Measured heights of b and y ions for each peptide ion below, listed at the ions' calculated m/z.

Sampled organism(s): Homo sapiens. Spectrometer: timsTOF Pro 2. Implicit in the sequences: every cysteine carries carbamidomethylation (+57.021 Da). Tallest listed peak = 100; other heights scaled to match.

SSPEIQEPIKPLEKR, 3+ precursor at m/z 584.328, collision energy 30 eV
321.700 [100][y5^2] 642.393 [79][y5] 675.909 [79][y11^2] 619.367 [78][y10^2] 490.816 [60][y8^2] 740.430 [60][y12^2]
788.933 [58][b14^2] 770.488 [56][y6] 545.341 [54][y4] 788.956 [47][y13^2] 980.625 [45][y8] 883.572 [36][y7]
555.338 [18][y9^2] 1109.668 [18][y9]

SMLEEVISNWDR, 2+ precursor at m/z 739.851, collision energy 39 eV
476.225 [100][y3] 790.384 [66][y6] 889.453 [61][y7] 889.434 [58][b8] 590.249 [49][b5] 689.317 [45][b6]
590.268 [38][y4] 1147.538 [35][y9] 1260.622 [33][y10] 677.300 [23][y5] 1018.495 [7][y8]

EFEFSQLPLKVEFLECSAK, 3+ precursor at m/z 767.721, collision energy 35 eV
1086.556 [100][y18^2] 605.810 [84][y10^2] 768.320 [71][b6] 1091.541 [66][b9] 1210.614 [55][y10] 1078.024 [48][b18^2]
978.457 [40][b8] 707.339 [15][y6]

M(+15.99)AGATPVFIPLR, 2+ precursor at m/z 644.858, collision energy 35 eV
385.256 [100][y3] 1070.636 [87][y10] 347.138 [80][b4] 1013.614 [59][y9] 942.577 [54][y8] 498.340 [52][y4]
841.529 [52][y7] 448.186 [46][b5] 1141.673 [10][y11]

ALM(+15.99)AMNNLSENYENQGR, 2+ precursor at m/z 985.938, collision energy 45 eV
332.164 [100][b3] 962.443 [92][b9] 875.411 [85][b8] 603.284 [72][y5] 766.348 [72][y6] 648.284 [71][b6]
1497.635 [65][b13] 762.327 [63][b7] 1209.549 [61][y10] 474.242 [57][y4] 534.241 [55][b5] 1437.635 [54][y12]
1323.592 [28][y11] 880.391 [11][y7] 1009.433 [11][y8] 1096.465 [10][y9]

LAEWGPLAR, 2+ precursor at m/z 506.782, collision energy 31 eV
513.314 [100][y5] 456.293 [87][y4] 699.394 [85][y6] 899.473 [72][y8] 314.171 [65][b3] 828.436 [63][y7]
767.409 [44][b7] 557.272 [43][b5] 654.325 [32][b6]

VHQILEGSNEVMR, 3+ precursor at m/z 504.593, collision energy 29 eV
921.409 [100][y8] 365.193 [76][b3] 306.159 [70][y2] 591.361 [69][b5] 478.277 [69][b4] 720.404 [66][b6]
648.313 [63][y5] 405.228 [59][y3] 792.367 [57][y7] 534.270 [52][y4] 864.457 [46][b8] 1107.543 [40][b10]
735.345 [36][y6] 1034.494 [16][y9] 777.425 [7][b7]

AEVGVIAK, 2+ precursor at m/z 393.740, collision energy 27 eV
715.435 [100][y7] 586.392 [82][y6] 357.177 [57][b4] 487.324 [55][y5] 218.150 [29][y2]

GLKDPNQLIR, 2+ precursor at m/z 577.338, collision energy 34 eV
740.441 [100][y6] 855.468 [83][y7] 983.563 [48][y8] 414.235 [28][b4] 866.473 [26][b8] 529.346 [22][y4]
288.203 [22][y2] 401.287 [21][y3] 299.208 [21][b3] 753.389 [16][b7] 625.330 [14][b6] 511.287 [13][b5]
643.389 [13][y5]